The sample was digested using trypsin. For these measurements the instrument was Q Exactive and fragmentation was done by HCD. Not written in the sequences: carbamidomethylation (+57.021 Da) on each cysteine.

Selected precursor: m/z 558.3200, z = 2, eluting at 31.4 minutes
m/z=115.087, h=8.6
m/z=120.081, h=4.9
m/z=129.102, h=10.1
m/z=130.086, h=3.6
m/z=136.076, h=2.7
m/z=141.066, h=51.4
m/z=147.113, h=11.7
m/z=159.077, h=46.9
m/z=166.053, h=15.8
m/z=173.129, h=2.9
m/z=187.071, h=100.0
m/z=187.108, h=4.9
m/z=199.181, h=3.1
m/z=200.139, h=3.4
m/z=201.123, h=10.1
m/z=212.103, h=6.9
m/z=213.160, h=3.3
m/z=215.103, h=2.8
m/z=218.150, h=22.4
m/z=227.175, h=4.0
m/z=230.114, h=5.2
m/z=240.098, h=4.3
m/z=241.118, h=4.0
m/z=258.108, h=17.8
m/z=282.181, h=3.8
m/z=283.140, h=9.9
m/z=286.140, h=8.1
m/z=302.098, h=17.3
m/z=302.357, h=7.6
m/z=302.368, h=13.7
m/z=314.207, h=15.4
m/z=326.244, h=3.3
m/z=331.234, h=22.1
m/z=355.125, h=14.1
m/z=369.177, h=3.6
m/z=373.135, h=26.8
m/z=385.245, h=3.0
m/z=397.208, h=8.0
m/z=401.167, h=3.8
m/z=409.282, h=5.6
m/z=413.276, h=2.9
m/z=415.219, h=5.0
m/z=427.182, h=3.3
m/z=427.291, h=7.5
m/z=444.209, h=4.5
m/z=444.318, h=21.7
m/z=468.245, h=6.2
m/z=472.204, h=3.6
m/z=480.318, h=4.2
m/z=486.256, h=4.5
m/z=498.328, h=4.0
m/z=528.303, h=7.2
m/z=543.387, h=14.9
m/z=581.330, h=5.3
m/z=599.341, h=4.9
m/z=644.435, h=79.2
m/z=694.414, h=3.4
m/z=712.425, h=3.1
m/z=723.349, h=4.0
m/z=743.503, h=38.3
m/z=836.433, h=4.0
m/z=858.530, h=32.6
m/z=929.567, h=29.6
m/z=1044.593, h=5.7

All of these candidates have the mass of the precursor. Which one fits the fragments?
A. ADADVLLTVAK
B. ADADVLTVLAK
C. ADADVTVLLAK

C
How many b and y ions does each candidate match? 11 for A, 12 for B and 14 for C.

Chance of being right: 99%
Fragment matches:
129.102 y1-18
130.086 y1-17
147.113 y1
159.077 a2
187.071 b2
187.108 internal-DV-28
199.181 internal-LL-28
200.139 y2-18
201.123 y2-17
213.160 internal-VL
215.103 internal-DV
218.150 y2
227.175 internal-LL
230.114 a3
240.098 b3-18
258.108 b3
286.140 internal-ADV
302.098 internal-DAD
314.207 y3-17
326.244 internal-VLL
331.234 y3
355.125 b4-18
373.135 b4
401.167 internal-DADV
413.276 internal-VTVL
415.219 internal-DVTV
427.291 y4-17
444.209 a5
444.318 y4
472.204 b5
543.387 y5
644.435 y6
743.503 y7
858.530 y8
929.567 y9
1044.593 y10